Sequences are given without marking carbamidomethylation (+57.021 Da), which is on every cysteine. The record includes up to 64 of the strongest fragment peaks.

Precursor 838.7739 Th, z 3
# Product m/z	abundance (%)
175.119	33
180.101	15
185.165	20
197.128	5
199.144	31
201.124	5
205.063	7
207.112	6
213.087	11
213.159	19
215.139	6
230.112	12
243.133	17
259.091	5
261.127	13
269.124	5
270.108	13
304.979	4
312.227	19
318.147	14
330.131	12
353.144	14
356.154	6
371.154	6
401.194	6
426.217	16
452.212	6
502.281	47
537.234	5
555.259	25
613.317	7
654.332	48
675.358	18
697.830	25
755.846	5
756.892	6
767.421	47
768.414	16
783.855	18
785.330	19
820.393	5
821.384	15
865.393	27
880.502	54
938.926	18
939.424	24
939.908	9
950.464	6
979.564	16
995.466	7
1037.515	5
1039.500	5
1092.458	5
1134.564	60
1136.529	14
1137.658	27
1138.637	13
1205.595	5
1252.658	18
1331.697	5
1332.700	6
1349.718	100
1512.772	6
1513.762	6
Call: VVLM(+15.99)GLSGTQYPDGTVLIVENHR (near certain, 99%)
Molecular formula: C110H180N30O35S; Mass error: +2.0 ppm; Share of listed intensity explained: 56%; Protein's organism: Dreissena polymorpha; Order taken from the database: M4-Q10, G14-T15, N21-H22
Fragment ions:
y1 175.119
y3 426.217
y4 555.259
y5 654.332
y6 767.421
y7 880.502
y8 979.564
y10 1137.658
y11 1252.658
y12 1349.718
y12^2 675.358
y13 1512.772
y13^2 756.892
b2 199.144
b3 312.227
y12-H2O 1331.697
y12-NH3 1332.700
VL-CO internal 185.165
LS internal 201.124
M(+15.99)G internal 205.063
PD internal 213.087
VL internal 213.159
TQ internal 230.112
LM(+15.99) internal 261.127
PDG internal 270.108
LM(+15.99)G internal 318.147
PDGT internal 371.154

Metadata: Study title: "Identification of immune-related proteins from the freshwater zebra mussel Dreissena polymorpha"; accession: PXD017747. Source species: Dreissena polymorpha. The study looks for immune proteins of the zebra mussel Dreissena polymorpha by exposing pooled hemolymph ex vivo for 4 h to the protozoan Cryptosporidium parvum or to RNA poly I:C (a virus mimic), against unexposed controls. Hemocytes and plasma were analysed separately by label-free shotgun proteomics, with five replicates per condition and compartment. Digestion: trypsin. Acquired on Q Exactive HF.